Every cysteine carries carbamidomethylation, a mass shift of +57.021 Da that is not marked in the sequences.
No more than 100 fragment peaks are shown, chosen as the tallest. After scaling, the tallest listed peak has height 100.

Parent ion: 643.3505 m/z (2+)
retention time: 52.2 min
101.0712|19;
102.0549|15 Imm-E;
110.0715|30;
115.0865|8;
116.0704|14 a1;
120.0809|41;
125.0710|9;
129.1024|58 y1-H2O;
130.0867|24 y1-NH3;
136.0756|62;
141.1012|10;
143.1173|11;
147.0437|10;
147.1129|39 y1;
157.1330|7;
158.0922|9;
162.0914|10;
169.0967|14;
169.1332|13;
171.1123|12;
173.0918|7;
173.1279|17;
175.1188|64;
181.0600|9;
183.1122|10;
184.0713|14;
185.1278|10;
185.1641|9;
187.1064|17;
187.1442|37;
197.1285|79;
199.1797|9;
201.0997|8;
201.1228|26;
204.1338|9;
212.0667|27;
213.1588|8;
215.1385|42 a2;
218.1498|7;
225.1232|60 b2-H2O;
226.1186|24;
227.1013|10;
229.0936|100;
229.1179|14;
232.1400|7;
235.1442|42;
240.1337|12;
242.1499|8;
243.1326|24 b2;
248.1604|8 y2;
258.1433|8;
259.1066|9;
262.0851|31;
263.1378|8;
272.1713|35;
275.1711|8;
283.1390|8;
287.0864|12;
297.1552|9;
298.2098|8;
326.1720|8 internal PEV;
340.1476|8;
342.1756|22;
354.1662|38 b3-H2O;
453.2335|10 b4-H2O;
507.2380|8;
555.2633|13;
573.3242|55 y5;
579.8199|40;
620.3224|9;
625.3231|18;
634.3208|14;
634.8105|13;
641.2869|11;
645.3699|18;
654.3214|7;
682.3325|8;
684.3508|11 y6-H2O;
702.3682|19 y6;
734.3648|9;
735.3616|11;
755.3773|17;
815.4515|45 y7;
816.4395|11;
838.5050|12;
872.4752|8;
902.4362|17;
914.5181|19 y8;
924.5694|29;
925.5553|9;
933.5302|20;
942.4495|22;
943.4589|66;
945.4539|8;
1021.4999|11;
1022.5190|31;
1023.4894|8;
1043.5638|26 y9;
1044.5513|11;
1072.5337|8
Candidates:
* [Acetyl]-TVEVLEPEVTK - tentative, 60%
Measured neutral mass: 1284.686 Da

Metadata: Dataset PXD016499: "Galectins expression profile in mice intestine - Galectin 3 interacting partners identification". The sample derives from Mus musculus. The sample: strain: C57BL/6; material: jejunum enterocytes. Enzyme used for proteolysis: trypsin. The method of fragmentation was HCD.